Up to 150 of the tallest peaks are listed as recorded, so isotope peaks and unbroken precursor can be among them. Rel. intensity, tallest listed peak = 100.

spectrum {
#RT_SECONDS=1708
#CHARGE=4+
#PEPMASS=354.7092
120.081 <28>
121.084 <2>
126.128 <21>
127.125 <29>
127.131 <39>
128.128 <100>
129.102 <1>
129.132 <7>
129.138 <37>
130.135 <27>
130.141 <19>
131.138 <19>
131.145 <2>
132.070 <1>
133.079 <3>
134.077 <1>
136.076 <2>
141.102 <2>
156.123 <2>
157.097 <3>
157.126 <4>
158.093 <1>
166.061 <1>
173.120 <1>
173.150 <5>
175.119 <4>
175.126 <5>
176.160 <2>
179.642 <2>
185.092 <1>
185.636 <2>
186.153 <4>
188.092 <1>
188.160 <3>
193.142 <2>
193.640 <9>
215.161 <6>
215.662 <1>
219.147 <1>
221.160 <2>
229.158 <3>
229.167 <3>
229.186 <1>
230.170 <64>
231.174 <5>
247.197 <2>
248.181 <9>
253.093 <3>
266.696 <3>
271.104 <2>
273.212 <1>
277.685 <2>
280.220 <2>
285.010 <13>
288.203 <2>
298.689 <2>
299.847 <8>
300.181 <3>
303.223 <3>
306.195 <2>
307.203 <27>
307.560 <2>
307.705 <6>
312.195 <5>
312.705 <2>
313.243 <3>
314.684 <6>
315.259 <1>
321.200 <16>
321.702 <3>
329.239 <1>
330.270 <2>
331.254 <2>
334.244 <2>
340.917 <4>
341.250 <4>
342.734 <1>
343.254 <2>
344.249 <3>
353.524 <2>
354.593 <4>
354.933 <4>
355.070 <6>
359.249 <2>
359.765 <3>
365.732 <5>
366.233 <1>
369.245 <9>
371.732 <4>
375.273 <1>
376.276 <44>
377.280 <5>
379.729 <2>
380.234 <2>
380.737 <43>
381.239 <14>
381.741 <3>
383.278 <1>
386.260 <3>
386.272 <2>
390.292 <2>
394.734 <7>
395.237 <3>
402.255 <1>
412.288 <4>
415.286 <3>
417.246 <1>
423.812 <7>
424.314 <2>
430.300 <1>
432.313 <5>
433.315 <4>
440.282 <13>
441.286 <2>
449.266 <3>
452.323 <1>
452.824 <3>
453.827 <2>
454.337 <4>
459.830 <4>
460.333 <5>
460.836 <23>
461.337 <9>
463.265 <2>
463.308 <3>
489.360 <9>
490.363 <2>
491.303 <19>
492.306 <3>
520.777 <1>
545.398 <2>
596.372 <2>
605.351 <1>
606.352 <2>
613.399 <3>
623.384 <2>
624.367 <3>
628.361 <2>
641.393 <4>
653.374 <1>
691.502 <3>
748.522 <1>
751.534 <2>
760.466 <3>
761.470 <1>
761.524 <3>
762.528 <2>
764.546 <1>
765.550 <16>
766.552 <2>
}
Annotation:
  128.128 reporter
  230.170 tag ion
  376.276 y1
  127.131 reporter
  129.138 reporter
  127.125 reporter
  120.081 immonium F
  130.135 reporter
  126.128 reporter
  491.303 y2
  130.141 reporter
  131.138 reporter
  321.200 b4++
  440.282 b2-NH3
  193.640 b1++
  129.132 reporter
  394.734 b5++
  314.684 y3++
  377.280 y1 M+1
  312.195 b4-H2O++
  231.174 tag ion M+1
  641.393 b4
  229.158 b2++
  624.367 b4-NH3
  321.702 b4++ M+1
  395.237 b5++ M+1
  492.306 y2 M+1
  613.399 a4
  441.286 b2-NH3 M+1
  277.685 b3++
  628.361 y3
  623.384 b4-H2O
  386.272 b1
  463.265 b6++
  121.084 immonium F M+1
  359.249 y1-NH3
  131.145 reporter
  520.777 b7++
Possible identities:
  [+229.1629]-RAPSFHDK[+229.1629] (confidence 0.99)
Modified residues: a TMT 6/10/11-plex tag on the N-terminus and a TMT 6/10/11-plex tag on K8
Molecular formula: C58[13C]8H104N16[15N]2O16
Intensity explained: 56%
Neutral mass: 1414.808 Da
Order not fixed by the main ion series: none

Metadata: Species sampled: Mus musculus. enzyme=trypsin. Measured on Q Exactive HF.